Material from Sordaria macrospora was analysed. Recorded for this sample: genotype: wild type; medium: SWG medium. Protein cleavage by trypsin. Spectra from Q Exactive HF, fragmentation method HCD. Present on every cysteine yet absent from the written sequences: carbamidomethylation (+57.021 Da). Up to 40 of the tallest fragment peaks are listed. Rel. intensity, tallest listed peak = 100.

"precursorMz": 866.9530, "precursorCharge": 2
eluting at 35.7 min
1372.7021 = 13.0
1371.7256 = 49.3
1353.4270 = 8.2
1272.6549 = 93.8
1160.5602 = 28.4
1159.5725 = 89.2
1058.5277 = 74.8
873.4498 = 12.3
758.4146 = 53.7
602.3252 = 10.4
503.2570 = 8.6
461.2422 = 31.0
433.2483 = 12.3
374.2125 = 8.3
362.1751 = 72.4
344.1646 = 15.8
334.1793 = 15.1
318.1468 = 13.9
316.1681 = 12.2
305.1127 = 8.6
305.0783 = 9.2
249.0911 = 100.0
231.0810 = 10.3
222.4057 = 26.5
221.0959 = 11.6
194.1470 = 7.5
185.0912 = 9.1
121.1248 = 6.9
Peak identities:
185.0912	b2-CH4SO
221.0959	a2
231.0810	b2-H2O
249.0911	b2
334.1793	a3
344.1646	b3-H2O
362.1751	b3
374.2125	y3
433.2483	a4
461.2422	b4
503.2570	y4
602.3252	y5
758.4146	y7
873.4498	y8
1058.5277	y10
1159.5725	y11
1272.6549	y12
1371.7256	y13
Best match: M[+15.9949]TIVLTGQDGVVEQAR
Probability: 0.99
Competing matches: none
Calculated mass: 1731.8825 Da; Precursor mass error: +5.1 ppm; Share of listed intensity explained: 83%; Cleavages seen: 10 of 15; Protein: ACT domain-containing protein (SMACR_02388, A0A8S8ZRP7); Protein positions: 124-139; Species: Sordaria macrospora